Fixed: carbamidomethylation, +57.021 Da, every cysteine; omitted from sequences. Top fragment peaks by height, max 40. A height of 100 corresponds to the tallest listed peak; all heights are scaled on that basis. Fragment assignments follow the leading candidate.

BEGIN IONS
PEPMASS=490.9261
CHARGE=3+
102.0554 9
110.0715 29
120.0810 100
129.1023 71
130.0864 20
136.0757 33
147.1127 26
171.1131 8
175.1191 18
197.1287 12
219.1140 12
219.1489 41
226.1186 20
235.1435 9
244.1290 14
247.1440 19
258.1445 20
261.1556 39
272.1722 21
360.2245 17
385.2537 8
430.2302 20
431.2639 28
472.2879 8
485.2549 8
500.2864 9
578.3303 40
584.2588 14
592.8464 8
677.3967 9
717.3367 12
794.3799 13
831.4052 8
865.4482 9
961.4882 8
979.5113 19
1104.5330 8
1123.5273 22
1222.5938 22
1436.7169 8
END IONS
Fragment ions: 102.0554 is imm. E, 110.0715 is imm. H, 120.0810 is imm. F, 129.1023 is y1-H2O, 130.0864 is y1-NH3, 147.1127 is y1, 171.1131 is AV internal, 219.1140 is FA internal, 219.1489 is VF-CO internal, 244.1290 is y2-NH3, 247.1440 is VF internal, 261.1556 is y2, 360.2245 is y3, 431.2639 is y4, 485.2549 is precursor-NH3^3, 578.3303 is y5, 592.8464 is y10^2, 677.3967 is y6, 794.3799 is b7
Possible peptides:
- NGDHKLEVFAVNK - 0.99
Theoretical neutral mass: 1469.7627 Da
Matched intensity: 62%
Cleavages seen: 7 of 12
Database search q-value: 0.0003
Residues whose order the peaks leave open: N1-D3, H4-E7

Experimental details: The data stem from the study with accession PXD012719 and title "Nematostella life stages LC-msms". The sample analysed here came from Nematostella vectensis. Proteins were proteolysed with trypsin. The peptides were measured on Q Exactive. Charge deconvolution was applied to those fragments whose charge was readable.